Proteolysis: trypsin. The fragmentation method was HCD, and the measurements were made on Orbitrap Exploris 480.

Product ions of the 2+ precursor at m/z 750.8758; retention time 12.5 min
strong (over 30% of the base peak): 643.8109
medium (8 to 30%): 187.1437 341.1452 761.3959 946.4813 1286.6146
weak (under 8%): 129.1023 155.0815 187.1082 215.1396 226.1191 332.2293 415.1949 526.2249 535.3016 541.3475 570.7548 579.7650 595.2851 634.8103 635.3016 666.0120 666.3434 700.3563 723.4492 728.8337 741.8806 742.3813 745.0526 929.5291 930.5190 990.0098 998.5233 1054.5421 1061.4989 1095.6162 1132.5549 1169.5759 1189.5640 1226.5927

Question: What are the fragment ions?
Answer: y4 at 535.3016 | y6 +PE at 761.3959 | y8 +GQ at 946.4813 | y9 +D at 1061.4989 | y10 +A at 1132.5549 | y11 +G at 1189.5640 | y11++ at 595.2851 | y12 +P at 1286.6146 | y12++ at 643.8109 | y13++ +L at 700.3563 | b2 +TL at 215.1396 | y1-H2O at 129.1023 | y12-H2O++ at 634.8103 | y12-NH3++ at 635.3016 | a2 at 187.1437 | prec-H2O++ at 741.8806 | int PG at 155.0815 | int QP at 226.1191 | int PGAD at 341.1452 | int PGADGQ at 526.2249 | prec-H2O++ M+1 at 742.3813

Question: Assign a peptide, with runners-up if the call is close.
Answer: TLPGADGQPETMRK
Confidence: 99%

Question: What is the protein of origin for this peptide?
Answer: 2-succinyl-5-enolpyruvyl-6-hydroxy-3-cyclohexene-1-carboxylate synthase (menD, B2UPN5), residues 455 to 468.

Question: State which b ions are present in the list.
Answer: b2.

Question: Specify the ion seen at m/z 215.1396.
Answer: m/z 215.1396 is b2: the first 2 residues (TL), charge 1+.

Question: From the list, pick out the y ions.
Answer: y4, y6, y8, y9, y10, y11, y12 and y13.